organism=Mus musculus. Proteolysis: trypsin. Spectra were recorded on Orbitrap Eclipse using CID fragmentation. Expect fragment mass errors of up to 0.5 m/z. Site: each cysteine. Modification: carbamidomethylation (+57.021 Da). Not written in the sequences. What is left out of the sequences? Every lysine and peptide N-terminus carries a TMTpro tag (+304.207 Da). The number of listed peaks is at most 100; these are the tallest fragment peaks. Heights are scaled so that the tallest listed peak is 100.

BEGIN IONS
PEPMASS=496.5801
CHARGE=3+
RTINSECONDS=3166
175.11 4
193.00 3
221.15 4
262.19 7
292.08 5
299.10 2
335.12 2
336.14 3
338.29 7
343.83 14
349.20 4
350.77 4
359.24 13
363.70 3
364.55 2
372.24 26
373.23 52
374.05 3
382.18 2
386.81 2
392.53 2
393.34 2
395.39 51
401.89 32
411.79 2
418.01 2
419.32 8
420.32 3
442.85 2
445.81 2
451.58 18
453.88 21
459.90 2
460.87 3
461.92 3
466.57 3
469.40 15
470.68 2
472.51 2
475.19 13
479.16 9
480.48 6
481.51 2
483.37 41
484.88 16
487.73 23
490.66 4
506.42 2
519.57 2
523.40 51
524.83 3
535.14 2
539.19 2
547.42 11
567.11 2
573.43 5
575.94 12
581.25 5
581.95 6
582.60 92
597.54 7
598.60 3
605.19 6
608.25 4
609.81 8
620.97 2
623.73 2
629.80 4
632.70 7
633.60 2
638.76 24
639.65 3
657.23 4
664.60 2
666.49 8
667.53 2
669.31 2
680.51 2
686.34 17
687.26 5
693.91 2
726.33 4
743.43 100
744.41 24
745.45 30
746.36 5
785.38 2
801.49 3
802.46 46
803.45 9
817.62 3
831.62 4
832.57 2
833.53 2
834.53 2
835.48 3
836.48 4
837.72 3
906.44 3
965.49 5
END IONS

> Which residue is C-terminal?
It is arginine (R).

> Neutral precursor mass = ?
The m/z less the proton mass (1.00728), all multiplied by 3, is 1486.718 Da.

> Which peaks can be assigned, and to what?
ion	m/z
y1	175.11
y4^2	262.19
y2	338.29
y5^2	343.83
y6^2	372.24
b3^2	373.23
y3	395.39
b4^2	401.89
b1	419.32
b1 iso1	420.32
y7^2	453.88
b5^2	483.37
y4	523.40
b6^2	547.42
b7^2	575.94
b2	582.60
y5	686.34
y5 iso1	687.26
y6	743.43
y6 iso1	744.41
b3	745.45
b3 iso1	746.36
b4	802.46
b4 iso1	803.45
y7	906.44
b5	965.49

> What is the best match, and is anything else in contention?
{"NYYGYQGYR": "99%"}

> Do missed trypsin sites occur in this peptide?
None present.

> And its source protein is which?
Heterogeneous nuclear ribonucleoprotein U-like protein 2 (Hnrnpul2, Q00PI9), residues 737 to 745.

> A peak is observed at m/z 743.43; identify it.
The signal at m/z 743.43 is annotated y6: the last 6 residues (GYQGYR), charge 1+.

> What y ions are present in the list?
y1, y2, y3, y4, y5, y6 and y7.